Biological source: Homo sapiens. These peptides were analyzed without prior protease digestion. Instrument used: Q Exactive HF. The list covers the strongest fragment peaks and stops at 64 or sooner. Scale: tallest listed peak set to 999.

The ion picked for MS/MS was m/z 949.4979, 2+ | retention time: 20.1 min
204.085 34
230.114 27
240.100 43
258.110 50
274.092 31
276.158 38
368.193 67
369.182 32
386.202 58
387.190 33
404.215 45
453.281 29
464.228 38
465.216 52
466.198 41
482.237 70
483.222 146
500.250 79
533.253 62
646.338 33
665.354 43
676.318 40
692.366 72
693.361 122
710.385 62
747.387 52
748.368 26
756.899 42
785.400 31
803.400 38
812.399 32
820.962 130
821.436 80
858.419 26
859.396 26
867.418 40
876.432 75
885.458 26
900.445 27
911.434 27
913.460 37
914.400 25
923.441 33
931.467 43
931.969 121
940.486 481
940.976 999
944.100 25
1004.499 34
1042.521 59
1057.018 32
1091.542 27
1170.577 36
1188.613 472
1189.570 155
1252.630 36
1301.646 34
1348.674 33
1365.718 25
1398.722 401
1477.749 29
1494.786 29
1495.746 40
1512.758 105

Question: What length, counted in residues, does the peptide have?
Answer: It has 16 residues.

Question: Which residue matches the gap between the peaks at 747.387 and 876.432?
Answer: Measured gap 129.045 versus residue mass 129.043: a match to glutamate (E).

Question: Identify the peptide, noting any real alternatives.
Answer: QEKNPLPSKETIEQEK [0.99]

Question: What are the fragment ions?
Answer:
a(2) 230.114
b(2)-H2O 240.100
b(2) 258.110
y(2) 276.158
b(3)-H2O 368.193
b(3)-NH3 369.182
b(3) 386.202
y(3)-NH3 387.190
y(3) 404.215
int KNPL 453.281
b(4)-H2O 482.237
b(4)-NH3 483.222
b(4) 500.250
y(4) 533.253
y(5) 646.338
b(6)-H2O 692.366
b(6)-NH3 693.361
b(6) 710.385
y(6) 747.387
y(13)(2+) 756.899
b(14)-NH3(2+) 803.400
y(14)(2+) 820.962
y(7)-H2O 858.419
y(7)-NH3 859.396
y(7) 876.432
y(15)(2+) 885.458
p-H2O(2+) 940.486
p-NH3(2+) 940.976
y(9) 1091.542
y(10)-H2O 1170.577
y(10) 1188.613
b(11) 1252.630
b(12) 1365.718
y(12) 1398.722
b(13)-NH3 1477.749
b(13) 1494.786
y(13)-NH3 1495.746

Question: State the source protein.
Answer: Thymosin beta-4 (TMSB4X, P62328), residues 24 to 39.

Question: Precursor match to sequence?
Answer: With a calculated m/z of 949.4969, the error comes to +1.0 ppm.

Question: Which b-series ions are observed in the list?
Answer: b2, b3, b4, b6, b11, b12 and b13.